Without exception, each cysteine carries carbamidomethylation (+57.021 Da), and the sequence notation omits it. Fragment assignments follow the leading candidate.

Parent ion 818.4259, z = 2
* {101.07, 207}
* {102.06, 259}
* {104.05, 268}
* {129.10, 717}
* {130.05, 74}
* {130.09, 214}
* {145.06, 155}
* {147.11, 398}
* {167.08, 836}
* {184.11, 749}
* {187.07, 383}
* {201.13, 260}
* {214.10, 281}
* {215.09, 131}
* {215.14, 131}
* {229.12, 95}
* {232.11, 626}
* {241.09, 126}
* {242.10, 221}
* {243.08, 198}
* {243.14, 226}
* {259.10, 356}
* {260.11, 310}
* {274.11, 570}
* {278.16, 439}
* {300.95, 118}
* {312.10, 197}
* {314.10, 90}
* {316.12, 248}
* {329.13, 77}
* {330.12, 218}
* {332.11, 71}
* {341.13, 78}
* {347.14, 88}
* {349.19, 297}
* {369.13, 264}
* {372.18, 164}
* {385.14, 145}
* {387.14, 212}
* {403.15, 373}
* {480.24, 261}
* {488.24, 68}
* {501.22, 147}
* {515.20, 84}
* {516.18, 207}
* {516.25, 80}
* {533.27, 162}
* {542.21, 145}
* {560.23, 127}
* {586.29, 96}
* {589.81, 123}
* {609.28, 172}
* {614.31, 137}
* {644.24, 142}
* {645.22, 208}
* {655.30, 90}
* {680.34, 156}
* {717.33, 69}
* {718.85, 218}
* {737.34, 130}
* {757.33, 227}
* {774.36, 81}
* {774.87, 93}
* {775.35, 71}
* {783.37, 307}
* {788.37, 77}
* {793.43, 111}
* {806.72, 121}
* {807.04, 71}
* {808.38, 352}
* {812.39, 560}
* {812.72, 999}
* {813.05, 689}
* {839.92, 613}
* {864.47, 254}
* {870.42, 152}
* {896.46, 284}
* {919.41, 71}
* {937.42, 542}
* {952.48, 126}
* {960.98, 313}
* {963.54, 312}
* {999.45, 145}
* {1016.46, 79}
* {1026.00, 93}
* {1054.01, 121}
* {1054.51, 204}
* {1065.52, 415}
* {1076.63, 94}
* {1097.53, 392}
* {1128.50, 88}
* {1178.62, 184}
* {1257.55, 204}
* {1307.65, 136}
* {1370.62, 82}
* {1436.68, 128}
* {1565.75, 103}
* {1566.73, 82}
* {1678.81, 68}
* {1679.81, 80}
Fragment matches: 129.10 is y1-H2O; 130.09 is y1-NH3; 147.11 is y1; 201.13 is a2; 229.12 is b2; 542.21 is b5-H2O; 560.23 is b5; 655.30 is b6-H2O; 680.34 is y6; 793.43 is y7; 864.47 is y8; 963.54 is y9; 1076.63 is y10
Interpretation: DIDDTIVAINNAFSK [90%]
Chemical formula: C71H114N18O26 | Monoisotopic mass: 1634.8152 Da | Precursor mass error: +13.5 ppm | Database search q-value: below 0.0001

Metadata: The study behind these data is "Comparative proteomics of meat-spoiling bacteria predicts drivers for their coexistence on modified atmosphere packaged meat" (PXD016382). Sample details: material: bacterial cells; medium: meat simulation medium; time: exponential growth phase. Proteins were digested with trypsin. For these measurements the instrument was Q Exactive HF-X and fragmentation was done by HCD.